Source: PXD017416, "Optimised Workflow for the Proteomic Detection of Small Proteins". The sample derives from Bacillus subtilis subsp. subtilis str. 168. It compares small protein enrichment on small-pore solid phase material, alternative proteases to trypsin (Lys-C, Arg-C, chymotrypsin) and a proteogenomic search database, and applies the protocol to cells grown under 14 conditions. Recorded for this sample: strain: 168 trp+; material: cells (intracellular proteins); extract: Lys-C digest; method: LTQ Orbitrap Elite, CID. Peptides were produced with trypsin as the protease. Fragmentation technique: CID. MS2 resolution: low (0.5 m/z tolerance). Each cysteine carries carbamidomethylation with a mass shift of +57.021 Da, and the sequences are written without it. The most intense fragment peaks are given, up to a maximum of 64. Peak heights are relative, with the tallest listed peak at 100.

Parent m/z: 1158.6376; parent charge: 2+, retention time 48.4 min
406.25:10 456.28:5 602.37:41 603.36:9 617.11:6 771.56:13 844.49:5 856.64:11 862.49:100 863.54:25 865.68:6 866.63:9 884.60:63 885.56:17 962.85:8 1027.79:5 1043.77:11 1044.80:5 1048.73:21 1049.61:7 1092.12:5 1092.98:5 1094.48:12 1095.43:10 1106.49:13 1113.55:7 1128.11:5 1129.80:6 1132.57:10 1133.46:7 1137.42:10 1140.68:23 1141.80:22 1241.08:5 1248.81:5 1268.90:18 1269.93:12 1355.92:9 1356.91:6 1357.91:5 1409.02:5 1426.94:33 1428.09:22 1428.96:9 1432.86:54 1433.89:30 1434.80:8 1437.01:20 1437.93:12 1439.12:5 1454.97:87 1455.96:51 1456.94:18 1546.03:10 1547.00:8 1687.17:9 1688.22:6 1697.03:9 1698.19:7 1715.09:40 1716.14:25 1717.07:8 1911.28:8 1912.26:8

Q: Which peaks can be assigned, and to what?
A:
406.25	y3
602.37	y5
862.49	y7
1048.73	y9
1248.81	y11
1432.86	y13
1546.03	y14
1043.77	y19++
1094.48	y20++
771.56	b7
884.60	b8
1268.90	b12
1355.92	b13
1454.97	b14
1715.09	b16
1911.28	b18
844.49	y7-H2O
1129.80	y10-H2O
866.63	b8-H2O
1437.01	b14-H2O
1697.03	b16-H2O
856.64	a8
1426.94	a14
603.36	y5 isotope
863.54	y7 isotope
885.56	b8 isotope
1049.61	y9 isotope
1269.93	b12 isotope
1356.91	b13 isotope
1433.89	y13 isotope
1455.96	b14 isotope
1547.00	y14 isotope
1698.19	b16-H2O isotope
1716.14	b16 isotope
1912.26	b18 isotope

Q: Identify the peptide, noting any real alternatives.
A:
1) ETGRLTLLPSTVSVPYPVCVK: 0.99